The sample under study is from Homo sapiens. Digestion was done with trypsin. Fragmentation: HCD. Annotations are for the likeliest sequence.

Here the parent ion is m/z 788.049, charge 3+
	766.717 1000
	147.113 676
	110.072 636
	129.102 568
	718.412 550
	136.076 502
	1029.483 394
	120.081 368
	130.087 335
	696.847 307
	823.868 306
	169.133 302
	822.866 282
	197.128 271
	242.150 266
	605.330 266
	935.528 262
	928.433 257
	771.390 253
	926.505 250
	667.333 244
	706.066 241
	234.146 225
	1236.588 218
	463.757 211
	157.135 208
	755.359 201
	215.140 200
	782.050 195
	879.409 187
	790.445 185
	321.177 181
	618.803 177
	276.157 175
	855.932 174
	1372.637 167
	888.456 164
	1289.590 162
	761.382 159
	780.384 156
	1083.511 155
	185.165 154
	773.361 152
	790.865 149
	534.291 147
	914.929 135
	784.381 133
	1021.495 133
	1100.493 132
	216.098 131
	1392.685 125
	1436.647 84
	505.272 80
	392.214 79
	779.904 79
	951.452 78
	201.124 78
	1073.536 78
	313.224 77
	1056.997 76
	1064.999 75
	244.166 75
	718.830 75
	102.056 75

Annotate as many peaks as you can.
147.113 y(1)
234.146 y(2)
321.177 y(3)
392.214 y(4)
534.291 y(6)
605.330 y(7)
718.412 y(8)
926.505 y(10)
463.757 y(10)++
1073.536 y(11)
1236.588 y(12)
618.803 y(12)++
667.333 y(13)++
1083.511 y(19)++
197.128 b(2)
928.433 b(7)
1029.483 b(8)
1289.590 b(10)
1436.647 b(11)
718.830 b(11)++
822.866 b(13)++
879.409 b(14)++
914.929 b(15)++
1021.495 b(18)++
1064.999 b(19)++
129.102 y(1)-H2O
130.087 y(1)-NH3
773.361 y(15)-H2O++
1372.637 b(11)-CH4SO
169.133 a(2)
766.717 p-CH4SO+++
782.050 p-H2O+++
102.056 imm. E
110.072 imm. H
136.076 imm. Y

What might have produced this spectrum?
PVMERWETPYM[Oxidation]HALAAAASSK
Est. probability: 99%

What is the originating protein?
Guanidinoacetate N-methyltransferase (GAMT, Q14353), residues 40 to 60.

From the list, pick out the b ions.
b2, b7, b8, b10, b11, b13, b14, b15, b18 and b19.

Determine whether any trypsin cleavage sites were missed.
1 found, after R5.

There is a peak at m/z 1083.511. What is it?
m/z 1083.511 corresponds to y(19)++, i.e. the last 19 residues (MERWETPYMHALAAAASSK), charge 2+.